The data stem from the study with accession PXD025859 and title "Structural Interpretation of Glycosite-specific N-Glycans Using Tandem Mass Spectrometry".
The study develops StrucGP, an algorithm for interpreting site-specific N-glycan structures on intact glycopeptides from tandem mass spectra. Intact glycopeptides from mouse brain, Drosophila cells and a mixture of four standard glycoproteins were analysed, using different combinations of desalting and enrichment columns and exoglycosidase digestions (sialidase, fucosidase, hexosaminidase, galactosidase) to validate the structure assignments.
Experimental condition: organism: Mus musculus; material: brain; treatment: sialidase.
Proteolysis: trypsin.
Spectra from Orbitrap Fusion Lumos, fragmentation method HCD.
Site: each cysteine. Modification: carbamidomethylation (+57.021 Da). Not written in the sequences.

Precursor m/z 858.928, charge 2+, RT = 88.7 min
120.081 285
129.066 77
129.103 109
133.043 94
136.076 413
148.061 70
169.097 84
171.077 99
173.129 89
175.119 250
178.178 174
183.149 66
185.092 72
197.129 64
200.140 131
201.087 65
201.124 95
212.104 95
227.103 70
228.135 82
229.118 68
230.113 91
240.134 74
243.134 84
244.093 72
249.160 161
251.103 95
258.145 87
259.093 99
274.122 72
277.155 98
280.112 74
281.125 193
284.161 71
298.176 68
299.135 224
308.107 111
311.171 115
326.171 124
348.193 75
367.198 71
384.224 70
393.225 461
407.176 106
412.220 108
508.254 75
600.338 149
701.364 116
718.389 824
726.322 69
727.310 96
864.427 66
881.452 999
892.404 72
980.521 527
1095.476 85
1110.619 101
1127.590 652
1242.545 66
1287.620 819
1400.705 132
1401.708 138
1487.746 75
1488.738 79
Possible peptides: {"GATSLCFVYPLDFAR": "99%"}
PTMs: only the fixed ones | Intensity explained: 70% | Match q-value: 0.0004 | Neutral mass: 1715.841 Da | Termini: one end was not made by the enzyme
Fragment assignments:
- 120.081: imm F
- 129.066: b2
- 133.043: imm C(cam)
- 136.076: imm Y
- 173.129: int SL-CO
- 175.119: y1
- 201.124: int SL
- 212.104: b3-H2O
- 229.118: int LD
- 230.113: b3
- 274.122: int LC
- 280.112: int CF-CO
- 299.135: b4-H2O
- 308.107: int CF
- 326.171: int PLD
- 393.225: y3
- 407.176: int CFV
- 412.220: b5-H2O
- 508.254: y4
- 701.364: y6-NH3
- 718.389: y6
- 864.427: y7-NH3
- 881.452: y7
- 980.521: y8
- 1127.590: y9
- 1287.620: y10
- 1400.705: y11
- 1401.708: y11 isotope
- 1487.746: y12
- 1488.738: y12 isotope